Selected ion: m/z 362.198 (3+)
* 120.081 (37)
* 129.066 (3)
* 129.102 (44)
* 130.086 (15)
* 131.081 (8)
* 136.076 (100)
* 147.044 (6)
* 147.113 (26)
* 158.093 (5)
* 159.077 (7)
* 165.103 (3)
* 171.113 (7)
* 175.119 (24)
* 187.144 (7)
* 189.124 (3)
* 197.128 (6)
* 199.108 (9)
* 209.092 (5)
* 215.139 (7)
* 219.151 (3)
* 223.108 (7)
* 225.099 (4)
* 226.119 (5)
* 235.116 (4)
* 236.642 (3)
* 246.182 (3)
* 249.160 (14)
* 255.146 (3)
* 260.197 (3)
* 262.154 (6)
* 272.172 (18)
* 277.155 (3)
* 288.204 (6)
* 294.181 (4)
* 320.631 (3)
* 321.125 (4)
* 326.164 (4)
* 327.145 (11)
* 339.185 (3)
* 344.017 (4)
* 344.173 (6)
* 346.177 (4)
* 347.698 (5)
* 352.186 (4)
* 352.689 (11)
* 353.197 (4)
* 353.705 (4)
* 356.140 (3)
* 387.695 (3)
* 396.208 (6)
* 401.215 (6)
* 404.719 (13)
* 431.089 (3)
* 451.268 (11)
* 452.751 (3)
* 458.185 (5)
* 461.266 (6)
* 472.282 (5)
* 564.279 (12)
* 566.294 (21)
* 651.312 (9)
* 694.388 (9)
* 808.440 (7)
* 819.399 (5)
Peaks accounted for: 175.119 (y1 +R), 288.204 (y2 +L), 451.268 (y3 +Y), 566.294 (y4 +D), 694.388 (y5 +K), 347.698 (y5^2), 808.440 (y6 +N), 404.719 (y6^2), 461.266 (y7^2 +I), 277.155 (b2 +YI), 158.093 (y1-NH3), 339.185 (y5-NH3^2), 396.208 (y6-NH3^2), 452.751 (y7-NH3^2), 249.160 (a2), 136.076 (Y immonium)
Suggested sequence: YINKDYLR
Assignment confidence: confident, 99%
Alternative assignments: nothing close
Elemental formula: C50H77N13O14
Explained intensity: 39%
Backbone bonds with an ion: 7 of 7
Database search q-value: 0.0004
Observed mass: 1083.572 Da
Cleavage: one end was not made by the enzyme

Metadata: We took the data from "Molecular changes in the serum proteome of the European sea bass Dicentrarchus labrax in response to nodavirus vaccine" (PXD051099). Source organism: Dicentrarchus labrax. The proteins underwent trypsin digestion. Spectra were acquired on Orbitrap Exploris 480.